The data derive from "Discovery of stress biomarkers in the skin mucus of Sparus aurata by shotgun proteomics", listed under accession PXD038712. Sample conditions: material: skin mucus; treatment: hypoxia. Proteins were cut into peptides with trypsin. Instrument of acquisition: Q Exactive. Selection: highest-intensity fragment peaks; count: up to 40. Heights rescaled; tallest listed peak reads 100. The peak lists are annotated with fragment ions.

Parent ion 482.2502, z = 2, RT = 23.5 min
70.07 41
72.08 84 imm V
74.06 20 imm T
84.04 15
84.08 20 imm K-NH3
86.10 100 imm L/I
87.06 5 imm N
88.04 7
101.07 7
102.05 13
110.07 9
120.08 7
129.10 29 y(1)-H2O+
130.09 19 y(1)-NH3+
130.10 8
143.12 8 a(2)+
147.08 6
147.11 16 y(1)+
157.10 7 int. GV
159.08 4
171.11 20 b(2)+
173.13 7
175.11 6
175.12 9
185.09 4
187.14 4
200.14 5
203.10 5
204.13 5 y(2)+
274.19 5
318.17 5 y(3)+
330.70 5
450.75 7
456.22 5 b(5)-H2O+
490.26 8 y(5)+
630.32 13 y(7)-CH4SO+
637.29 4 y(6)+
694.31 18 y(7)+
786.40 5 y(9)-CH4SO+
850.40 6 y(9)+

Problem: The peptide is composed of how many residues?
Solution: Number of residues: 10.

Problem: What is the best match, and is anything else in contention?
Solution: LGVGM[+15.9949]ATNGK (99%)